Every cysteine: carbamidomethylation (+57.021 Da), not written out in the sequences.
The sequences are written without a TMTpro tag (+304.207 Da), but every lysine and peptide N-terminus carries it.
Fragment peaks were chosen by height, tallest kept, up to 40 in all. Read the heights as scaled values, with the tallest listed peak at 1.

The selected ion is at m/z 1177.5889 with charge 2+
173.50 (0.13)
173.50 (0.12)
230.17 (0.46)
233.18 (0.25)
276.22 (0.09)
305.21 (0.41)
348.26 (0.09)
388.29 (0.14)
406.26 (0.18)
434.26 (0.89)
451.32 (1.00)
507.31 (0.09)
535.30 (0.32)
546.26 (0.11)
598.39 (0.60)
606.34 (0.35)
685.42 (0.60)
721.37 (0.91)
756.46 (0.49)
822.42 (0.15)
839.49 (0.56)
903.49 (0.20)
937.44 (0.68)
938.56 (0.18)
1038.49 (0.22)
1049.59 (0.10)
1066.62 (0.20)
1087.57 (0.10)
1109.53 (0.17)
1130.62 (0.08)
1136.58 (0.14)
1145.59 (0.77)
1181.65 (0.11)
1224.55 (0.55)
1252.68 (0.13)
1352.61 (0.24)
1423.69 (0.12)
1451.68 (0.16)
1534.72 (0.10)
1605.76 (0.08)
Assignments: y1 451.32, y2 598.39, y3 685.42, y4 756.46, y5 903.49, y7 1130.62, b1 434.26, b2 535.30, b3 606.34, b4 721.37, b5 822.42, b6 937.44, b7 1038.49, b8 1109.53, b9 1224.55, b10 1352.61, b11 1451.68, y5-CH4SO 839.49, y6-CH4SO 938.56, y7-CH4SO 1066.62, y8-CH4SO 1181.65, y9-CH4SO 1252.68, b12-CH4SO 1534.72, b13-CH4SO 1605.76, a1 406.26, a2 507.31, a11 1423.69, precursor-CH4SO^2 1145.59, cleaved tag 305.21
Assignment: ETADTDTADQVM[+15.9949]ASFK (99%)
PTMs: oxidation on M12
Elemental formula: C87[13C]14H162N20[15N]4O37S
Monoisotopic mass: 2353.1605 Da
Share of listed intensity explained: 86%
Bonds covered: 15 of 15
Protein match: Alpha-actinin-1 (Actn1, Q9Z1P2)
Position in protein: 819-834
Organism: Rattus norvegicus
Order not shown by the fragments: none

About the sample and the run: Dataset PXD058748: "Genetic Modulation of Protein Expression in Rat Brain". Sample species: Rattus norvegicus. Sample conditions: material: whole brain. The sample was digested using trypsin. The mass spectrometer used was Orbitrap Fusion, with HCD as the fragmentation method.